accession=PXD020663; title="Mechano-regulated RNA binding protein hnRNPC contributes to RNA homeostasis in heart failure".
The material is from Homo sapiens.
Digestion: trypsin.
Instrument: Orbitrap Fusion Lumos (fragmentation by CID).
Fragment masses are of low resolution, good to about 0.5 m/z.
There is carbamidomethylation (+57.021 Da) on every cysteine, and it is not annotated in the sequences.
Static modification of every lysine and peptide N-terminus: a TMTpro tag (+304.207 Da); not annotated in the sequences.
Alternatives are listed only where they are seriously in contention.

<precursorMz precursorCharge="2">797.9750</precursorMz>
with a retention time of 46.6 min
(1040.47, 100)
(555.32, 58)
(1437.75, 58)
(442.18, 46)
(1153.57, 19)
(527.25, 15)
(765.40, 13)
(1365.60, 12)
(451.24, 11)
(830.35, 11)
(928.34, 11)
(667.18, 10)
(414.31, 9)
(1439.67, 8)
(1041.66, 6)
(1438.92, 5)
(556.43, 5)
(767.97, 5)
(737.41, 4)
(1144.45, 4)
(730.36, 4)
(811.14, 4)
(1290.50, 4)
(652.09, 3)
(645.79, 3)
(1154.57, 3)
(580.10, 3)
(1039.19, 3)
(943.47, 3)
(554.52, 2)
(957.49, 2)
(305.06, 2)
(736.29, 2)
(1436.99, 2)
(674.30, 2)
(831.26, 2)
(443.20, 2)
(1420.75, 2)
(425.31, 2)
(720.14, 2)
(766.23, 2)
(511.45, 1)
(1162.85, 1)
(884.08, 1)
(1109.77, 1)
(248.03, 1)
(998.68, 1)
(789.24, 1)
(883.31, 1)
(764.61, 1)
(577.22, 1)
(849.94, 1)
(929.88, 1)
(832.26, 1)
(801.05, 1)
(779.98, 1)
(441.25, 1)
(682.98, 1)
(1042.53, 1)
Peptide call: HLPIYSEK
Match probability: 99%
Modified residues: only the fixed ones | Calculated mass: 1593.9376 Da | Precursor mass error: -1.3 ppm | Matched intensity: 69% | Bonds covered: 6 of 7 | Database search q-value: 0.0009
Explained peaks:
y6	1040.47
b2	555.32
b1	442.18
y7	1153.57
a2	527.25
b4	765.40
y1	451.24
y4	830.35
b5	928.34
y3	667.18
a1	414.31
y6 13C	1041.66
b2 13C	556.43
a4	737.41
b7	1144.45
y7 13C	1154.57
y5	943.47
y4 13C	831.26
b1 13C	443.20
b4 13C	766.23